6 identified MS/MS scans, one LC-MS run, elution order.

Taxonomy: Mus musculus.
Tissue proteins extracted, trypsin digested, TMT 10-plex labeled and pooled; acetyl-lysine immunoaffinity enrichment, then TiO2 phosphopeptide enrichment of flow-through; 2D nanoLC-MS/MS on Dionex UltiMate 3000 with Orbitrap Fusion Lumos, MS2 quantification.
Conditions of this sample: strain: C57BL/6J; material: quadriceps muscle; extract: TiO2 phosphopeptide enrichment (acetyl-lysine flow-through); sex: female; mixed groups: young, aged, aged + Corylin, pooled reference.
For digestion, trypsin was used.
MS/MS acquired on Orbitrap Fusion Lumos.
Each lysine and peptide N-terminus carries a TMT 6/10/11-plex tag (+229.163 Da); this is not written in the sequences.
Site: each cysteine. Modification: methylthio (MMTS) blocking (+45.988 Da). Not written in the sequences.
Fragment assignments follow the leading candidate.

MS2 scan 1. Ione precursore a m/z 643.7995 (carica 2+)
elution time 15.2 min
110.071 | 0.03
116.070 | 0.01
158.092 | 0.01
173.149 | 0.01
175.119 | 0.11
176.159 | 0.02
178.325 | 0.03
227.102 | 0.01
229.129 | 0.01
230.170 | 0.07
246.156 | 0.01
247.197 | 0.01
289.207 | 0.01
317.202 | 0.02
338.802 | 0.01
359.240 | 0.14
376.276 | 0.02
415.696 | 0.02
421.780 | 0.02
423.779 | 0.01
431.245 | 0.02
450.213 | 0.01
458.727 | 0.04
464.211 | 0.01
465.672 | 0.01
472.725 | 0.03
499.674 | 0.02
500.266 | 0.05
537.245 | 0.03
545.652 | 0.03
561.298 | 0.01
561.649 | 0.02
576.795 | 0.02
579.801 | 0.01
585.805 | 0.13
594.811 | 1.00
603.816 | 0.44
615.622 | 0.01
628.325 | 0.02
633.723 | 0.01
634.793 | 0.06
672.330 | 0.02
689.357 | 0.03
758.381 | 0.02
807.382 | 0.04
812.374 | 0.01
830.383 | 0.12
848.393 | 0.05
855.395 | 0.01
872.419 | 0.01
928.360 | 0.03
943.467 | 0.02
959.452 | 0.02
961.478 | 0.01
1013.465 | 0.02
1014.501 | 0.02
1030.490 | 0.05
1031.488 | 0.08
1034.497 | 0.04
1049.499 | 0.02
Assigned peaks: 175.119 -> y(1) +R, 246.156 -> y(2) +A, 359.240 -> y(3) +L, 561.298 -> y(5) +SD, 689.357 -> y(6) +Q, 317.202 -> b(1) +S, 431.245 -> b(2) +N, 928.360 -> b(6), 158.092 -> y(1)-NH3, 229.129 -> y(2)-NH3, 672.330 -> y(6)-NH3, 758.381 -> y(7)-H3PO4, 872.419 -> y(8)-H3PO4, 500.266 -> b(3)-H3PO4, 628.325 -> b(4)-H3PO4, 830.383 -> b(6)-H3PO4, 943.467 -> b(7)-H3PO4, 1014.501 -> b(8)-H3PO4, 289.207 -> a(1), 594.811 -> parent-H3PO4^2+, 634.793 -> parent-H2O^2+, 230.170 -> tag ion
First choice: SNS[+79.9663]QSDLAR, confident, 99%

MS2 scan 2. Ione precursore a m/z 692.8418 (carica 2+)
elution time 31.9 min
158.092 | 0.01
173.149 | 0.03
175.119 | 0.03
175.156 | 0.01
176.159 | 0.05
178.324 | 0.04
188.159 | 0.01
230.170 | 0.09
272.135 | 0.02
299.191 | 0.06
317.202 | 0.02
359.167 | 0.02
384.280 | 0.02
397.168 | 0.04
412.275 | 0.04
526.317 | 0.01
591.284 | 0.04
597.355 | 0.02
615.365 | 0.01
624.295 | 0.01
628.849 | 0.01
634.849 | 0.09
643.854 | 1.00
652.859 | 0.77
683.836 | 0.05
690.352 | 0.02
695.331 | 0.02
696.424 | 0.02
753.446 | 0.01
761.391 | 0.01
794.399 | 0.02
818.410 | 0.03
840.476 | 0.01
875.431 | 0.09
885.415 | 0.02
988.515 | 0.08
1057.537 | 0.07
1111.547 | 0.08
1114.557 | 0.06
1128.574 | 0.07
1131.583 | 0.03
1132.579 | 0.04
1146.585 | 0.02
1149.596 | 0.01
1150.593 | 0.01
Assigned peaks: 175.119 -> y(1) +R, 591.284 -> y(7), 690.352 -> y(8) +V, 761.391 -> y(9) +A, 818.410 -> y(10) +G, 875.431 -> y(11) +G, 988.515 -> y(12) +L, 397.168 -> b(1) +S[+79.9663], 624.295 -> b(4) +LGG, 695.331 -> b(5) +A, 794.399 -> b(6) +V, 158.092 -> y(1)-NH3, 272.135 -> y(3)-NH3, 359.167 -> y(4)-NH3, 412.275 -> b(2)-H3PO4, 526.317 -> b(4)-H3PO4, 597.355 -> b(5)-H3PO4, 696.424 -> b(6)-H3PO4, 753.446 -> b(7)-H3PO4, 840.476 -> b(8)-H3PO4, 643.854 -> parent-H3PO4^2+, 683.836 -> parent-H2O^2+, 230.170 -> tag ion
First choice: S[+79.9663]LGGAVGSASGGR, confident, 99%

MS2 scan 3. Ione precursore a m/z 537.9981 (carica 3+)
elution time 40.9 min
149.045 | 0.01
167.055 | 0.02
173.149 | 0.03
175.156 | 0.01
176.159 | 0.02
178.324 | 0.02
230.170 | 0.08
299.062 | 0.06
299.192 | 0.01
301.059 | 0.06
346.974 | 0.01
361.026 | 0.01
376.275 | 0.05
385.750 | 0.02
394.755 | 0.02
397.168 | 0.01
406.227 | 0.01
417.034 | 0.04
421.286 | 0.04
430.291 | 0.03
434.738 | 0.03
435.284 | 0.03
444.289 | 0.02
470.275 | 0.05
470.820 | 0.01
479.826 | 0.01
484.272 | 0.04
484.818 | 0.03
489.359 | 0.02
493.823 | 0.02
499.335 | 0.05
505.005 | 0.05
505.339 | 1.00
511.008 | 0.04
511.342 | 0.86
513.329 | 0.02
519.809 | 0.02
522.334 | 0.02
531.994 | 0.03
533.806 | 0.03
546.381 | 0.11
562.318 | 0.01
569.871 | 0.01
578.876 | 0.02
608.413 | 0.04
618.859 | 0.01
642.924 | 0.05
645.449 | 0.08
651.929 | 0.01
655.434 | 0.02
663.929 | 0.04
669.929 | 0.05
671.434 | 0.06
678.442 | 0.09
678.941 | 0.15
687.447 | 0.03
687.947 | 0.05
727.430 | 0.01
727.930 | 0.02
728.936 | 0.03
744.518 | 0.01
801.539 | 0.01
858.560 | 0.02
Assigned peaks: 376.275 -> y(1) +K, 489.359 -> y(2) +I, 546.381 -> y(3) +G, 645.449 -> y(4) +V, 744.518 -> y(5) +V, 801.539 -> y(6) +G, 858.560 -> y(7) +G, 608.413 -> y(8)^2+ +K, 397.168 -> b(1) +S[+79.9663], 406.227 -> b(3)^2+ +KG, 434.738 -> b(4)^2+ +G, 484.272 -> b(5)^2+ +V, 533.806 -> b(6)^2+ +V, 562.318 -> b(7)^2+ +G, 618.859 -> b(8)^2+ +I, 385.750 -> b(4)-H3PO4^2+, 435.284 -> b(5)-H3PO4^2+, 484.818 -> b(6)-H3PO4^2+, 513.329 -> b(7)-H3PO4^2+, 569.871 -> b(8)-H3PO4^2+, 505.339 -> parent-H3PO4^3+, 531.994 -> parent-H2O^3+, 230.170 -> tag ion
First choice: S[+79.9663]KGGVVGIK, confident, 99%

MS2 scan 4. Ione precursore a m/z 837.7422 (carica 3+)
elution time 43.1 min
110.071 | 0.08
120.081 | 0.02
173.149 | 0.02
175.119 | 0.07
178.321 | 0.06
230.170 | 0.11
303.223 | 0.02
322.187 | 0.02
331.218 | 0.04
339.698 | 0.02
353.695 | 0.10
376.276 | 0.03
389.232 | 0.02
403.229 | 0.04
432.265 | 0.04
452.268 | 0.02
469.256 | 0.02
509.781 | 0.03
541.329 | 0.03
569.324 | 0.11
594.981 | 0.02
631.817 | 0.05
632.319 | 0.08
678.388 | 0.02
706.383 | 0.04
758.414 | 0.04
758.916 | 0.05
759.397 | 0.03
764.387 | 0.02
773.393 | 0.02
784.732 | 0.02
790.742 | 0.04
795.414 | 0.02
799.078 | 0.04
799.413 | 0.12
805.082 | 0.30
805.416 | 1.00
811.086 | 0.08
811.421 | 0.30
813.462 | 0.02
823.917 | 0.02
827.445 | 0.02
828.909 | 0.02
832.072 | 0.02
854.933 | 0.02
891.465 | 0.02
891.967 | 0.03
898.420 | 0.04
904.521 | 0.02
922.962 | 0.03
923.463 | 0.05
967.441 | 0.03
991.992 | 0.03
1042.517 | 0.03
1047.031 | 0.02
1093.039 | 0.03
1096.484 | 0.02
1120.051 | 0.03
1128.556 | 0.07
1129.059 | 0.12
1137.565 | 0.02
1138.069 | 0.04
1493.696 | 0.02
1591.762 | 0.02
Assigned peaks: 175.119 -> y(1) +R, 322.187 -> y(2) +F, 469.256 -> y(3) +F, 632.319 -> y(4) +Y, 898.420 -> y(6) +HE, 331.218 -> b(1) +T, 432.265 -> b(2) +T, 569.324 -> b(3) +H, 706.383 -> b(4) +H, 353.695 -> b(4)^2+, 403.229 -> b(5)^2+ +V, 904.521 -> b(6) +V, 967.441 -> y(7)-H3PO4, 1096.484 -> y(8)-H3PO4, 922.962 -> y(15)-H3PO4^2+, 758.414 -> b(12)-H3PO4^2+, 891.465 -> b(14)-H3PO4^2+, 303.223 -> a(1), 541.329 -> a(3), 678.388 -> a(4), 805.082 -> parent-H3PO4^3+, 832.072 -> parent-NH3^3+, 110.071 -> immonium H, 120.081 -> immonium F, 230.170 -> tag ion, 758.916 -> b(12)-H3PO4^2+ isotope, 891.967 -> b(14)-H3PO4^2+ isotope, 923.463 -> y(15)-H3PO4^2+ isotope
First choice: TTHHVVSGLRES[+79.9663]HEYFFR, probable, 95% or TTHHVVS[+79.9663]GLRESHEYFFR, unlikely, 5%

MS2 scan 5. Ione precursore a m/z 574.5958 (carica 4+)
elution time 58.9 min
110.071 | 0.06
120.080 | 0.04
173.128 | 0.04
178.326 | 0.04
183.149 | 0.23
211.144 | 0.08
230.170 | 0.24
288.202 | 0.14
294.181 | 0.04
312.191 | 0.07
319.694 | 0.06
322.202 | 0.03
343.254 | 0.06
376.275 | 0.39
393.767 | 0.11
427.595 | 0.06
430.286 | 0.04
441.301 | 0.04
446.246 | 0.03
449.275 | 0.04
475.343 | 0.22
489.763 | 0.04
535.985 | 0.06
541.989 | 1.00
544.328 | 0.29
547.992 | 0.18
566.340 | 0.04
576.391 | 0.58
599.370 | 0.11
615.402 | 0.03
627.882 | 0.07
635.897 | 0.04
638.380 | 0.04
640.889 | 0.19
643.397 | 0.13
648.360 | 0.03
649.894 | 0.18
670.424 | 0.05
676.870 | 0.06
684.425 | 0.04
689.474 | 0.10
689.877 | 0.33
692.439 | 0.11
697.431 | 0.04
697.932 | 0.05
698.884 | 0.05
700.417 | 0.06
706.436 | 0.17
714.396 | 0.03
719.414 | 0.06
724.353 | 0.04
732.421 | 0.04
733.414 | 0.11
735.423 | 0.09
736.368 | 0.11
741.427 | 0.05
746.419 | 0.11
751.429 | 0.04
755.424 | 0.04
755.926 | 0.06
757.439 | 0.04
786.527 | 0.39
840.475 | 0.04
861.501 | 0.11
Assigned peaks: 376.275 -> y(1) +K, 475.343 -> y(2) +V, 576.391 -> y(3) +T, 689.474 -> y(4) +I, 786.527 -> y(5) +P, 393.767 -> y(5)^2+, 343.254 -> b(1) +L, 430.286 -> b(2) +S, 544.328 -> b(3) +N, 643.397 -> b(4) +V, 700.417 -> b(5) +G, 757.439 -> b(6) +G, 648.360 -> b(8)^2+ +T[+79.9663]K, 698.884 -> b(9)^2+ +T, 755.424 -> b(10)^2+ +I, 441.301 -> y(6)-H2O^2+, 840.475 -> b(7)-H3PO4, 599.370 -> b(8)-H3PO4^2+, 649.894 -> b(9)-H3PO4^2+, 689.877 -> b(9)-H2O^2+, 706.436 -> b(10)-H3PO4^2+, 746.419 -> b(10)-H2O^2+, 615.402 -> a(4), 183.149 -> IP-CO internal, 211.144 -> IP internal, 294.181 -> TIP-H2O internal, 312.191 -> TIP internal, 230.170 -> tag ion, 755.926 -> b(10)^2+ isotope
First choice: LSNVGGT[+79.9663]KTIPITVK, confident, 98%

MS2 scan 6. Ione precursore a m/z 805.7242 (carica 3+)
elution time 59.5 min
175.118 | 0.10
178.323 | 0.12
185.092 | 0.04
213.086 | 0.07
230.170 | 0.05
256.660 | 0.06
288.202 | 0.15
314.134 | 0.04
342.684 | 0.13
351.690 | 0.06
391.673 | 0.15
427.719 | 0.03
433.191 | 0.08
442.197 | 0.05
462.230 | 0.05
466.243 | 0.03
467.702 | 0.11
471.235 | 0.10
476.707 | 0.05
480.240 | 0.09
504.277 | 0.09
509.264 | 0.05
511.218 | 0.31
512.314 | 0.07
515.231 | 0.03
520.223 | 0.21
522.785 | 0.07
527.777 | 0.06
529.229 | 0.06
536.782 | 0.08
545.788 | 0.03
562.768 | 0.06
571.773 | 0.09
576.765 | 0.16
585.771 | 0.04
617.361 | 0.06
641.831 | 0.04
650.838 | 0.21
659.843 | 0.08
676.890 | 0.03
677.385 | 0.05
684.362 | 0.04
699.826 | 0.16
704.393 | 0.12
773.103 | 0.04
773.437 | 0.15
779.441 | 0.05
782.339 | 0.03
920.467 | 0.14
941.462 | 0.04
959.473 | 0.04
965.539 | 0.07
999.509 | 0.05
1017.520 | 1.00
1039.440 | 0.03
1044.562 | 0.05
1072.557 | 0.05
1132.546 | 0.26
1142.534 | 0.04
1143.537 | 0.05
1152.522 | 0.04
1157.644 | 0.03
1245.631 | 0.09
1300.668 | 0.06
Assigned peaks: 175.118 -> y(1) +R, 288.202 -> y(2) +L, 504.277 -> y(4) +SE, 617.361 -> y(5) +L, 704.393 -> y(6) +S, 920.467 -> y(8) +DT, 1017.520 -> y(9) +P, 509.264 -> y(9)^2+, 1132.546 -> y(10) +D, 1245.631 -> y(11) +I, 782.339 -> b(5), 391.673 -> b(5)^2+, 442.197 -> b(6)^2+ +T, 529.229 -> b(8)^2+ +SS, 585.771 -> b(9)^2+ +L, 699.826 -> b(11)^2+ +ID, 999.509 -> y(9)-H2O, 512.314 -> b(3)-H3PO4, 256.660 -> b(3)-H3PO4^2+, 684.362 -> b(5)-H3PO4, 342.684 -> b(5)-H3PO4^2+, 433.191 -> b(6)-H2O^2+, 476.707 -> b(7)-H2O^2+, 959.473 -> b(8)-H3PO4, 1039.440 -> b(8)-H2O, 480.240 -> b(8)-H3PO4^2+, 520.223 -> b(8)-H2O^2+, 1072.557 -> b(9)-H3PO4, 1152.522 -> b(9)-H2O, 536.782 -> b(9)-H3PO4^2+, 576.765 -> b(9)-H2O^2+, 1300.668 -> b(11)-H3PO4, 650.838 -> b(11)-H3PO4^2+, 185.092 -> DP-CO internal, 213.086 -> DP internal, 314.134 -> PDT internal, 230.170 -> tag ion
First choice: RGS[+79.9663]GDTSSLIDPDTSLSELR, confident, 99%